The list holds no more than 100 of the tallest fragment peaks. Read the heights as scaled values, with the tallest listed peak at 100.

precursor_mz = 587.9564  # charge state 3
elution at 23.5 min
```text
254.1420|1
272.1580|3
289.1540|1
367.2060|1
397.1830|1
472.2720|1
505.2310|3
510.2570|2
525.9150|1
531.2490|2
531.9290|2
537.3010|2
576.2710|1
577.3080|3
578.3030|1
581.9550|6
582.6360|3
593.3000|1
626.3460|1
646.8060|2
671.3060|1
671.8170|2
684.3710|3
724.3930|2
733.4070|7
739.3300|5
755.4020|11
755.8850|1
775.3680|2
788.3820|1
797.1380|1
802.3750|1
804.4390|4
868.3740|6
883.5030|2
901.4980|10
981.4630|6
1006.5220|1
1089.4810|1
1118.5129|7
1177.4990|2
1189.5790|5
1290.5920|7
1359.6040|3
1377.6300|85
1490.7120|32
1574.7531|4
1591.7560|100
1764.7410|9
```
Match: GITISTAHIEYATDNR
Probability: 99%
Formula: C75H120N22O27
Theoretical neutral mass: 1760.8693 Da
Intensity explained: 74%
Bond coverage: 10 of 15
Protein: Elongation factor Tu (PDIGIT_LOCUS14500, A0A9W4UT17)
Protein positions: 96-111
Measured neutral mass: 1760.847 Da
Labelled peaks: 1591.76 y14; 1377.63 y12; 1490.71 y13; 1118.51 y9; 1290.59 y11; 581.96 parent-H2O³⁺; 981.46 y8; 868.37 y7; 739.33 y6; 1359.60 y12-H2O; 272.16 b3; 505.23 y4; 576.27 y5; 626.35 b7-H2O; 472.27 b5

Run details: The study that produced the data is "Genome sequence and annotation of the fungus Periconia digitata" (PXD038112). This sample is of Periconia digitata origin. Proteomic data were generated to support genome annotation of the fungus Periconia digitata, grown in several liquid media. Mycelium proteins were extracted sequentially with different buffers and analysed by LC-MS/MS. Mycelium ground in liquid nitrogen, sequential Tris/NaCl/urea/guanidine extraction, reduction, alkylation, trypsin digestion, C18 cleanup; nanoUHPLC timsTOF Pro PASEF DDA, Aurora C18 column, 57 min gradient. Sample details: strain: Y3 (CNCM I-4278); material: mycelium. Digestion: trypsin. The peptides were measured on timsTOF Pro.